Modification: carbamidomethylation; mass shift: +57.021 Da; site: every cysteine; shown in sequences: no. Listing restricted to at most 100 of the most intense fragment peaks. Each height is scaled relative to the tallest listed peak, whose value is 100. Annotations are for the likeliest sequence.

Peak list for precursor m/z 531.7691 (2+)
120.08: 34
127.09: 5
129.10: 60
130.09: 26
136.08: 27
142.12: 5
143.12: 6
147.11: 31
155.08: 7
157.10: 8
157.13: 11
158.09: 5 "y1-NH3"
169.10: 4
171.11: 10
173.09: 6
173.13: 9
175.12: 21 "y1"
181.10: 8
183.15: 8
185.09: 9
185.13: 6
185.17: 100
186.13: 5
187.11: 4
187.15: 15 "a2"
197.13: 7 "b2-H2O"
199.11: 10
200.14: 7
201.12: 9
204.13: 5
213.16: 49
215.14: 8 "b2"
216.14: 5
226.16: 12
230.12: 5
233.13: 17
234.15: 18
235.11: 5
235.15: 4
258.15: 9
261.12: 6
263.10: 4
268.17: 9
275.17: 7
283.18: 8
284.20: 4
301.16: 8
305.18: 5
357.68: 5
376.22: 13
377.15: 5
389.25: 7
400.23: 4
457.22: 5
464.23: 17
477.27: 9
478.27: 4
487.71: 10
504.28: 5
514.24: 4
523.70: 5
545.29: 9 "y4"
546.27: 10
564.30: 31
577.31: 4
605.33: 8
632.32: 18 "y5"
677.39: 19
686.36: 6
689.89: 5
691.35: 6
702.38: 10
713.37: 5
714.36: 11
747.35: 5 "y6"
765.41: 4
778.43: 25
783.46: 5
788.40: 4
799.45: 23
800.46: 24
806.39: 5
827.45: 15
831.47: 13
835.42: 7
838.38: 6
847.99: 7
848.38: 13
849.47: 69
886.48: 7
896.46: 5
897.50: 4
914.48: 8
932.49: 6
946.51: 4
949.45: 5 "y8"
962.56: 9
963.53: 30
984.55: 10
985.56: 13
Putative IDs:
- LTTDSPLCR, probability 90%
Calculated mass: 1061.5175 Da; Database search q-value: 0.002; Measured neutral mass: 1061.524 Da; Residues whose order the peaks leave open: P6-C8

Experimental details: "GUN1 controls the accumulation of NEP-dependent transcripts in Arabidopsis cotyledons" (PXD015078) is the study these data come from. Sampled organism(s): Arabidopsis thaliana. Sample details: strain: Col-0; genotype: wild type; material: seedlings (cotyledons); treatment: none (no lincomycin); time: 6 days after sowing; extract: soluble protein fraction. Cleaved with trypsin. Acquisition instrument: Q Exactive.